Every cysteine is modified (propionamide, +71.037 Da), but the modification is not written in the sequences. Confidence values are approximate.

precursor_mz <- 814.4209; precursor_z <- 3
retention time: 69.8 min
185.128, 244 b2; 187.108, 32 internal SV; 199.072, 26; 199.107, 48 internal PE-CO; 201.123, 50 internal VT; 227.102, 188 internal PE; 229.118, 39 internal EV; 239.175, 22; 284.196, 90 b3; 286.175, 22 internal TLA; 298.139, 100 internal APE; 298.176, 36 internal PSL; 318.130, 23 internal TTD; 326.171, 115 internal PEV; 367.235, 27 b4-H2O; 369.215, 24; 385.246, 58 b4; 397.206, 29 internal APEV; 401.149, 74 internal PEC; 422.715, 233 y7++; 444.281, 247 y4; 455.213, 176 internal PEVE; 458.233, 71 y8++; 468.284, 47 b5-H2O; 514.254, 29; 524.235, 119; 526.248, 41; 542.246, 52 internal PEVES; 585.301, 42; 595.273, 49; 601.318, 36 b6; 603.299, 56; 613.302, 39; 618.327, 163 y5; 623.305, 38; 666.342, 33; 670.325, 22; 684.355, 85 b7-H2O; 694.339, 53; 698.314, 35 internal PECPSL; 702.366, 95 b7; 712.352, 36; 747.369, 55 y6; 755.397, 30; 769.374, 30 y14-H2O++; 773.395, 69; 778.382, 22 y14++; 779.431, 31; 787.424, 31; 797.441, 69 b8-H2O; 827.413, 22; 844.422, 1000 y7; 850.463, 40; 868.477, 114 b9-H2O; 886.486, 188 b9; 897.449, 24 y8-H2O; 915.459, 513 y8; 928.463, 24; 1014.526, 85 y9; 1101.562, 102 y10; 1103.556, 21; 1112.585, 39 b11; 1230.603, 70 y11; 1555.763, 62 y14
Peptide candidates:
1. AIVTTDTLAPEVESVAPECPSLK	firm, 99%
Molecular formula: C106H177N25O38S
Theoretical neutral mass: 2440.2407 Da
Intensity explained: 84%
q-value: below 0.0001

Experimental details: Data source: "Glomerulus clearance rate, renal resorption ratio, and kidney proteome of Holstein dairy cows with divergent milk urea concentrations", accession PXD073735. Sample organism: Bos taurus. Sample details: strain: German Holstein; material: kidney cortex and medulla; medium: total mixed ration, 15% crude protein. The digestion used trypsin. The data come from Q Exactive HF.